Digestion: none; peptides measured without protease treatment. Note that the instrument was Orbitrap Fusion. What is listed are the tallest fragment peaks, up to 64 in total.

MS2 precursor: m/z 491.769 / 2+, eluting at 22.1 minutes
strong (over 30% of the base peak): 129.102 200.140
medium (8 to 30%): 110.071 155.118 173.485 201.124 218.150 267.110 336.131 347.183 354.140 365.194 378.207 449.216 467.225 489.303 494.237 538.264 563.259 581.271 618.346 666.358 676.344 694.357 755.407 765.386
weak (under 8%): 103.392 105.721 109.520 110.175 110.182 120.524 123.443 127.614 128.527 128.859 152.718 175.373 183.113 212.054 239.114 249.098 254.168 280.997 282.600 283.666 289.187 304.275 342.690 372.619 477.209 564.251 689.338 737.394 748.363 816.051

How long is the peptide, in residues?
9 residues in total.

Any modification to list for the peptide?
No.

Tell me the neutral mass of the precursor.
It comes to 981.523 Da, via (m/z − 1.00728) × 2.

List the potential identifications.
1. NLHESIAKA, 99%

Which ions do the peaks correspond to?
* 218.150 = y2
* 289.187 = y3
* 489.303 = y5
* 618.346 = y6
* 755.407 = y7
* 378.207 = y7²⁺
* 365.194 = b3
* 494.237 = b4
* 581.271 = b5
* 694.357 = b6
* 765.386 = b7
* 201.124 = y2-NH3
* 737.394 = y7-H2O
* 347.183 = b3-H2O
* 477.209 = b4-NH3
* 563.259 = b5-H2O
* 676.344 = b6-H2O
* 748.363 = b7-NH3
* 200.140 = a2
* 666.358 = a6
* 239.114 = int(HE-CO)
* 249.098 = int(HE-H2O)
* 267.110 = int(HE)
* 336.131 = int(HES-H2O)
* 354.140 = int(HES)
* 467.225 = int(LHES)
* 110.071 = imm H

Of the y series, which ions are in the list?
y2, y3, y5, y6 and y7.